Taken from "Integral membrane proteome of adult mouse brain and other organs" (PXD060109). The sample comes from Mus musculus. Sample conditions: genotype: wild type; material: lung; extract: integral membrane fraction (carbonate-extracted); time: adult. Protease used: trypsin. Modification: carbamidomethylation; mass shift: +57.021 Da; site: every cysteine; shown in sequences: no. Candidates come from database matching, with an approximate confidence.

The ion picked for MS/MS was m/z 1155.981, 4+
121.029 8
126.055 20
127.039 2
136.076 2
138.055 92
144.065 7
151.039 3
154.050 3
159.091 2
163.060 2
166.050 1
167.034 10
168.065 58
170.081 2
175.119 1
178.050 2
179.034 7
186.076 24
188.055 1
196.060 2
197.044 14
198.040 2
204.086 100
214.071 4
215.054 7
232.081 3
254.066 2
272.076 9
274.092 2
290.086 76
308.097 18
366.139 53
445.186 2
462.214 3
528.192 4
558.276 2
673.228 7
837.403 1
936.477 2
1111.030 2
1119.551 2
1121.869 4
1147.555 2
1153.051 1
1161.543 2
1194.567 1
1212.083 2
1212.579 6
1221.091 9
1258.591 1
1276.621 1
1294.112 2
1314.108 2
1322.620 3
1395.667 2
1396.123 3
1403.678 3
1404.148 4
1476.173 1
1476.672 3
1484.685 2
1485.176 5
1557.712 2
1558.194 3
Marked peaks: none made
Candidates, best first: unassigned
Observed mass: 4619.895 Da